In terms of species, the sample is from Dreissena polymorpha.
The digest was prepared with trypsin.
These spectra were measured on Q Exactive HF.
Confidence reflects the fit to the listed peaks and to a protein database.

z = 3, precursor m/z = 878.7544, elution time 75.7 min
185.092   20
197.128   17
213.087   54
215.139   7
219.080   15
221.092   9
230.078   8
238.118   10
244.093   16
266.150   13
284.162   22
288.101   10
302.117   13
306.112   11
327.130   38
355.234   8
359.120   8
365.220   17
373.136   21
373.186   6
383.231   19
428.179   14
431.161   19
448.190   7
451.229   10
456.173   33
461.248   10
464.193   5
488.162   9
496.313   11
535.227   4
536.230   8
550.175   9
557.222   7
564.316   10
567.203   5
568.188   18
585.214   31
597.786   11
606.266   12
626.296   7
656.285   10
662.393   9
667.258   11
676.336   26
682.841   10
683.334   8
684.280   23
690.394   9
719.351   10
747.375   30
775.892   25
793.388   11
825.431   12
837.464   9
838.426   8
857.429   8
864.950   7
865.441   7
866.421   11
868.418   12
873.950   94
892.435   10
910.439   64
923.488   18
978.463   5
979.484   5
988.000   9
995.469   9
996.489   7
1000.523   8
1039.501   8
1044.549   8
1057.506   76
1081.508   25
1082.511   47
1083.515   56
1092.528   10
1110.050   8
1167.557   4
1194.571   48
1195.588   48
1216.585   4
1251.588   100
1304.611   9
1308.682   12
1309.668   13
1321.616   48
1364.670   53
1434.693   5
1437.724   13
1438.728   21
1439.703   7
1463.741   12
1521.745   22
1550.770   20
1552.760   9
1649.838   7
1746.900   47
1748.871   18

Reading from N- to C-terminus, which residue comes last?
Residue: arginine (R).

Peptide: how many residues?
Residues: 24.

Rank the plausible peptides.
GFPDNEEVPVSVLGHFYASQSAQR, 0.99

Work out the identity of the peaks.
ion	m/z
internal PVS-H2O	266.150
internal PVS	284.162
internal PDN	327.130
internal DNE	359.120
internal NEE	373.136
internal VPVS	383.231
internal PDNE	456.173
y4	461.248
internal DNEE	488.162
internal PVSVL	496.313
internal PDNEE	585.214
y10++	597.786
y11++	626.296
y6	676.336
y12++	682.841
internal PDNEEV	684.280
y7	747.375
y14++	775.892
y15++	825.431
y16-H2O++	864.950
y16-NH3++	865.441
y16++	873.950
y8-H2O	892.435
y8	910.439
y17++	923.488
y18-NH3++	979.484
y18++	988.000
y9-H2O	1039.501
y9	1057.506
y10	1194.571
y11	1251.588
y12	1364.670
y13	1463.741
y14	1550.770
y15	1649.838
y16	1746.900

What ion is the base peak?
The m/z 1251.588 peak is y11, meaning the last 11 residues (GHFYASQSAQR), charge 1+.

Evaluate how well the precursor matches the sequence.
Calculated m/z: 878.7576; error: -3.7 ppm.

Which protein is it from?
Uncharacterized protein (DPMN_062237, A0A9D4HHL6), residues 16 to 39.

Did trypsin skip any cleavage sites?
No.